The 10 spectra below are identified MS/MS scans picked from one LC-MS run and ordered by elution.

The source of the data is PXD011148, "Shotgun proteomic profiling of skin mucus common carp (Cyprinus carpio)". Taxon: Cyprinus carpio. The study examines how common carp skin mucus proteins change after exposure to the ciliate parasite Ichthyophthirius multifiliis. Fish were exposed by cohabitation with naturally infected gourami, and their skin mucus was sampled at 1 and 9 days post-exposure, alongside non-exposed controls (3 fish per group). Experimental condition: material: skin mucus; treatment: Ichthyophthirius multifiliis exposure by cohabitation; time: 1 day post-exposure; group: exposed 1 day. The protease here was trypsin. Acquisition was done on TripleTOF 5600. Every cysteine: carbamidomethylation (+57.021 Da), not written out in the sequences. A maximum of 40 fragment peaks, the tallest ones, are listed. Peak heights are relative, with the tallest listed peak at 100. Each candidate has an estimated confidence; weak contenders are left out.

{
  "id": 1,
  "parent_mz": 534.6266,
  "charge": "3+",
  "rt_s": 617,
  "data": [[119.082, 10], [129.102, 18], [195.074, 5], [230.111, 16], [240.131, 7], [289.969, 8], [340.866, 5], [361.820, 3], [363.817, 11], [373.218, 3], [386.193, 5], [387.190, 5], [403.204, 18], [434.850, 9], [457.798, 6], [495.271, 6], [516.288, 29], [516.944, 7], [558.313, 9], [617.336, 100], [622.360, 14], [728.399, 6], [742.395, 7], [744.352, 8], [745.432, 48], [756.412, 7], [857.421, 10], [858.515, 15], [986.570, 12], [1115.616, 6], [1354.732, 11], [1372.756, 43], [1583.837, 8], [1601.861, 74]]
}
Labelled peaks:
617.336,y(5)
1601.861,precursor
745.432,y(6)
1372.756,y(11)
516.288,y(4)
403.204,y(3)
230.111,b(2)
858.515,y(7)
622.360,y(10)^2+
986.570,y(8)
1354.732,y(11)-H2O
558.313,y(9)^2+
744.352,b(6)
742.395,y(12)-NH3^2+
1115.616,y(9)
728.399,y(6)-NH3
387.190,int. EKE
373.218,y(6)^2+
Proposed sequence: TQEKEQIKTLNNR
Match confidence: firm, 99%
Theoretical neutral mass: 1600.8533 Da; Residues the ladder does not order: T1-Q2, N11-R13

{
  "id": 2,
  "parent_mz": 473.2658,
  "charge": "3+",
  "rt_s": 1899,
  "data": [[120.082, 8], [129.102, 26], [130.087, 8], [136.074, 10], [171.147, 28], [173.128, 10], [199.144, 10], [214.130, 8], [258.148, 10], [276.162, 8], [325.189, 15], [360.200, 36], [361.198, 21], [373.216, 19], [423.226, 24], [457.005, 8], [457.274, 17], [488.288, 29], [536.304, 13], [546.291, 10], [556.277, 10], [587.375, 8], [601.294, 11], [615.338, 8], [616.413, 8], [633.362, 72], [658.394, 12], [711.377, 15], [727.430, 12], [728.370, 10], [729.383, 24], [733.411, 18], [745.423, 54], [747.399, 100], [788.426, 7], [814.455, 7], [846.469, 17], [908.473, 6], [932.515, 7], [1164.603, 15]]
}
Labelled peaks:
747.399,y(7)
129.102,b(2)^2+
729.383,y(7)-H2O
258.148,b(4)^2+
130.087,y(1)-NH3
Proposed sequence: KKEERPLTSMAK
Match confidence: good, 85%
Theoretical neutral mass: 1416.7759 Da; Residues the ladder does not order: P6-K12

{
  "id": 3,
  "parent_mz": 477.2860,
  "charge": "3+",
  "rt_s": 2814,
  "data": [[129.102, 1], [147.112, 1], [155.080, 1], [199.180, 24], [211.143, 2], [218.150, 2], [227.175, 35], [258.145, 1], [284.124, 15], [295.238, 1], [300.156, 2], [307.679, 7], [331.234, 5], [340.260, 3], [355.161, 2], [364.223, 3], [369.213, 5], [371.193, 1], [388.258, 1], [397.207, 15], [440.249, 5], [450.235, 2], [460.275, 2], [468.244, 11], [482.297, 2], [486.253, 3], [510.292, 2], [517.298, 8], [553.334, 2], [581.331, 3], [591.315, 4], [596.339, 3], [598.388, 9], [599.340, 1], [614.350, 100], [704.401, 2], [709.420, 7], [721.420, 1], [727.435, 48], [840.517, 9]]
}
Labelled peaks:
598.388,y(5)
709.420,y(6)-NH3
591.315,b(5)
704.401,b(6)
388.258,y(3)
129.102,y(1)-H2O
258.145,y(2)-NH3
147.112,y(1)
Proposed sequence: KLGYELQPLLQK
Match confidence: good, 90%
Theoretical neutral mass: 1428.8341 Da; Residues the ladder does not order: K1-E5, P8-L9, L10-Q11

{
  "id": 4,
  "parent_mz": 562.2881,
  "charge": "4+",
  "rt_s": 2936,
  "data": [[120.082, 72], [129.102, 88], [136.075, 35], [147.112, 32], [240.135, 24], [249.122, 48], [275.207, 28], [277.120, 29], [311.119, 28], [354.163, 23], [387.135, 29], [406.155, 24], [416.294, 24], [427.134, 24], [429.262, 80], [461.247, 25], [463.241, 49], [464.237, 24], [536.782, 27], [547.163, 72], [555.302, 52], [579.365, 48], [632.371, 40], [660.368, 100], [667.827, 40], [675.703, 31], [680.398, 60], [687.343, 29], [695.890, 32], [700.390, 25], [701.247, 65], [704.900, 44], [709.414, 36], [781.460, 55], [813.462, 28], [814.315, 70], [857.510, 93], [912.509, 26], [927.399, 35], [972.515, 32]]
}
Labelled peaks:
129.102,y(1)-H2O
120.082,imm. F
680.398,y(5)
781.460,y(6)
579.365,y(4)
667.827,b(13)^2+
136.075,imm. Y
147.112,y(1)
536.782,b(11)^2+
912.509,y(7)
416.294,y(3)
Proposed sequence: DAHGGKVNPPVFDMTTYLRK
Match confidence: good, 90%
Theoretical neutral mass: 2245.1314 Da; Residues the ladder does not order: D1-V11, F12-D13, L18-R19

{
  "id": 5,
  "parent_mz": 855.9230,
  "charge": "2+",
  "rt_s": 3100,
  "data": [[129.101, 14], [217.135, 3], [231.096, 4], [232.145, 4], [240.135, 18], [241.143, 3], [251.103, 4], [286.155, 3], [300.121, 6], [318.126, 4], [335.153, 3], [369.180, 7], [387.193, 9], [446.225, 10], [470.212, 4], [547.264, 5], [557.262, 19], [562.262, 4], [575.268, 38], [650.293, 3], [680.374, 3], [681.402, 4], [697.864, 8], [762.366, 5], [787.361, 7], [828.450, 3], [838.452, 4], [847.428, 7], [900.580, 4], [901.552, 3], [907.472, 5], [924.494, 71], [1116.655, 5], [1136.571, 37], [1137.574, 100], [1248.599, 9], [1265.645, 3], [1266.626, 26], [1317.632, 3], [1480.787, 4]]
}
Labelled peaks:
924.494,y(8)
575.268,b(5)
1136.571,y(10)
557.262,b(5)-H2O
446.225,b(4)
1248.599,y(11)-NH3
300.121,b(3)-H2O
907.472,y(8)-NH3
318.126,b(3)
680.374,y(6)
Proposed sequence: TSEKEPDPFSFTIGR
Match confidence: good, 90%
Theoretical neutral mass: 1709.8261 Da; Residues the ladder does not order: T1-E3, P6-D7, P8-F9, S10-R15

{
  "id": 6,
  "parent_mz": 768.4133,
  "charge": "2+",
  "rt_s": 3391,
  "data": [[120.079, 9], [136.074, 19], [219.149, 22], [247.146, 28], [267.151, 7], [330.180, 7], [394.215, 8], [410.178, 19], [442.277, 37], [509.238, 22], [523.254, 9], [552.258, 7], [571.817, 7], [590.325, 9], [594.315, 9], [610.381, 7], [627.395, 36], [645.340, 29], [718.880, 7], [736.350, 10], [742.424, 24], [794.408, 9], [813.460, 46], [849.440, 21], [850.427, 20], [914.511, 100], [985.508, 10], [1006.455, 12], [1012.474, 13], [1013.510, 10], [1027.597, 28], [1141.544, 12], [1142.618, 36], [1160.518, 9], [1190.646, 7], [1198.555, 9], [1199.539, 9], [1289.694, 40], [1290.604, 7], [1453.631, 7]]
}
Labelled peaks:
914.511,y(9)
813.460,y(8)
1289.694,y(12)
442.277,y(4)
1142.618,y(11)
627.395,y(6)
645.340,y(12)^2+
247.146,b(2)
1027.597,y(10)
742.424,y(7)
219.149,a(2)
509.238,b(4)
120.079,imm. F
523.254,int. FFDI
794.408,b(7)
394.215,b(3)
571.817,y(11)^2+
718.880,y(13)^2+
Proposed sequence: VFFDITADGKPLGR
Match confidence: firm, 99%
Theoretical neutral mass: 1534.8144 Da; Residues the ladder does not order: G9-K10, P11-R14

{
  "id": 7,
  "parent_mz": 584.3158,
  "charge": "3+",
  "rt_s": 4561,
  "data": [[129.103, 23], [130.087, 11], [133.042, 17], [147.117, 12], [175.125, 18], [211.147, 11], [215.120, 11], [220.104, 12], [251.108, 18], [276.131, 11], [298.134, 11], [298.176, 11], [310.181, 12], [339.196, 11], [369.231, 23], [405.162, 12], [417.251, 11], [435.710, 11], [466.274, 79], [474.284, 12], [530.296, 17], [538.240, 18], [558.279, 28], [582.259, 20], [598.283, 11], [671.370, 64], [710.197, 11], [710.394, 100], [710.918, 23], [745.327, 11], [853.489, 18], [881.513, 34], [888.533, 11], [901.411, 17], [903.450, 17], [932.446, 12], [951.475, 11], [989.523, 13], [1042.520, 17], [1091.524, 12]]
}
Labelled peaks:
710.394,y(6)
466.274,y(4)
671.370,b(6)
881.513,b(8)
369.231,y(3)
133.042,imm. C(cam)
211.147,b(2)
298.176,int. PSI
435.710,y(7)^2+
Proposed sequence: IPPSIYPICPFPPPR
Match confidence: good, 90%
Theoretical neutral mass: 1749.9276 Da; Residues the ladder does not order: I1-P2, P3-Y6, P7-I8, P10-F11, P13-R15

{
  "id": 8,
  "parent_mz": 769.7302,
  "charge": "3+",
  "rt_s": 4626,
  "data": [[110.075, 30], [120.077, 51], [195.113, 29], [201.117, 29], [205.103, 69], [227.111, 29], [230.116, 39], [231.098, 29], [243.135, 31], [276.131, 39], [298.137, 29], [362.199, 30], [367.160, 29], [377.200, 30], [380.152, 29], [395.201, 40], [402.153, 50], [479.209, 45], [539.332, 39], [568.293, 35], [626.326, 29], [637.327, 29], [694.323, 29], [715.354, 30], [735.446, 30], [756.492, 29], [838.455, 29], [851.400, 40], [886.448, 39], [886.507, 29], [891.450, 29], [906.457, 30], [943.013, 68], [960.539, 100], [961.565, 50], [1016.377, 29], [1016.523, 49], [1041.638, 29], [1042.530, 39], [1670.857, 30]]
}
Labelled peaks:
943.013,y(16)^2+
1016.523,y(17)^2+
886.448,y(15)^2+
276.131,b(3)
1670.857,y(14)
637.327,b(6)
1041.638,y(9)
Proposed sequence: GFAFITFDDHDAVDRIVIQK
Match confidence: good, 90%
Theoretical neutral mass: 2306.1695 Da; Residues the ladder does not order: G1-A3, F7-D11, A12-K20

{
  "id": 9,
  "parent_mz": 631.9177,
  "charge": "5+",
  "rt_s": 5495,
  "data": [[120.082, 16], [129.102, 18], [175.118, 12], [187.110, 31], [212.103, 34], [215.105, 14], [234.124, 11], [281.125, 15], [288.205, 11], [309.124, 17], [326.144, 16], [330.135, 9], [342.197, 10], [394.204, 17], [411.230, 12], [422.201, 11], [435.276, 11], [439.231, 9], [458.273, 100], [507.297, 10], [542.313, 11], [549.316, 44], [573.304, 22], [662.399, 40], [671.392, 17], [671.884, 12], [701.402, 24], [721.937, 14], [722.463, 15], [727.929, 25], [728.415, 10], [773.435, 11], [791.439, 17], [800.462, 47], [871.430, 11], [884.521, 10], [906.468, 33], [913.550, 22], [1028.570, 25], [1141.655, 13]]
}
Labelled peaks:
549.316,y(4)
662.399,y(5)
906.468,y(7)
187.110,a(2)
791.439,y(6)
120.082,imm. F
215.105,b(2)
175.118,y(1)
435.276,y(3)
773.435,y(6)-H2O
288.205,y(2)
330.135,b(3)
Proposed sequence: DVDAAYM[+15.9949]NKVELEAKLDSLQDEINFLR
Match confidence: good, 90%
Theoretical neutral mass: 3154.5492 Da; Residues the ladder does not order: D1-V2, A4-Q20

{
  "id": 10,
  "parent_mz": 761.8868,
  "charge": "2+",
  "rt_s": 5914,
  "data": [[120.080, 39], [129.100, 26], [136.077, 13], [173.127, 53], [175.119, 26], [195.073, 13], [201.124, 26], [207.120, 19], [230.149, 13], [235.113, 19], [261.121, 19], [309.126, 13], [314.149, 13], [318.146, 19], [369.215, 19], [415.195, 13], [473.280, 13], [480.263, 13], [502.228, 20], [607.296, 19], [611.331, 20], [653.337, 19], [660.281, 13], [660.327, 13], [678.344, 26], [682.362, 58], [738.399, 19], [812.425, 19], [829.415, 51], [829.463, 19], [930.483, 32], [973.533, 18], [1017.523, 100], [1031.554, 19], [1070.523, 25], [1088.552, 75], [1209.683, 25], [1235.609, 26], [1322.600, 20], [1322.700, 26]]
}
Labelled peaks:
1017.523,y(9)
1088.552,y(10)
682.362,y(6)
173.127,a(2)
120.080,imm. F
930.483,y(8)
175.119,y(1)
201.124,b(2)
611.331,y(5)
Proposed sequence: TVSFASTFAAFFAR
Match confidence: firm, 99%
Theoretical neutral mass: 1521.7616 Da; Residues the ladder does not order: T1-V2, S3-F4, T7-F8, A10-A13